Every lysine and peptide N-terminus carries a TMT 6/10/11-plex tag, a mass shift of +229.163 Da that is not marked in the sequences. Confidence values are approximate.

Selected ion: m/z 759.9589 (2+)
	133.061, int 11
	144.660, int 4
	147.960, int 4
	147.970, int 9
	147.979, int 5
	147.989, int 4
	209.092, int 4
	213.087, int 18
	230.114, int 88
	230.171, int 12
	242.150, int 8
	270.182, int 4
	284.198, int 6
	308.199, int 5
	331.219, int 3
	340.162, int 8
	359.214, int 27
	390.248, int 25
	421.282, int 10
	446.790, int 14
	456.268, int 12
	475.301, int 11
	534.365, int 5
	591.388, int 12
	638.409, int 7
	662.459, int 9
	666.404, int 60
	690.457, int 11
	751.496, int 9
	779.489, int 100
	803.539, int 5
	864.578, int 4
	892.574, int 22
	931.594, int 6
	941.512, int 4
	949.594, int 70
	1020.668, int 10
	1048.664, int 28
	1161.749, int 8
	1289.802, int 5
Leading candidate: EPPLLLGVLQPN (99%)
Modifications: only the fixed ones | Elemental formula: C68[13C]4H120N15[15N]O19 | Calculated monoisotopic mass: 1517.9020 Da | Precursor error: +0.8 ppm | Bond coverage: 10 of 11 | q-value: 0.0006 | Precursor neutral mass: 1517.903 Da | Residues whose order the peaks leave open: P3-L4
What each peak is:
133.061	y1
213.087	y2-NH3
230.114	y2
230.171	whole tag
242.150	internal LQ
270.182	internal LGV
284.198	internal LLG
308.199	internal PPL
331.219	a1
340.162	y3-H2O
359.214	b1
421.282	internal PPLL
456.268	b2
534.365	internal PPLLL
591.388	internal PPLLLG
638.409	a4
666.404	b4
751.496	a5
779.489	b5
864.578	a6
892.574	b6
949.594	b7
1020.668	a8
1048.664	b8
1161.749	b9
1289.802	b10

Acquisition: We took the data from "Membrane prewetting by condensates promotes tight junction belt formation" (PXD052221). The sample was prepared from Canis lupus familiaris. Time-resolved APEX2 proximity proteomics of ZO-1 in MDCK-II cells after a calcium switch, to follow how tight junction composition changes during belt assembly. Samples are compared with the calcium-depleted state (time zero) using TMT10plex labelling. Digestion was done with trypsin. Analysis was carried out on Orbitrap Fusion Lumos.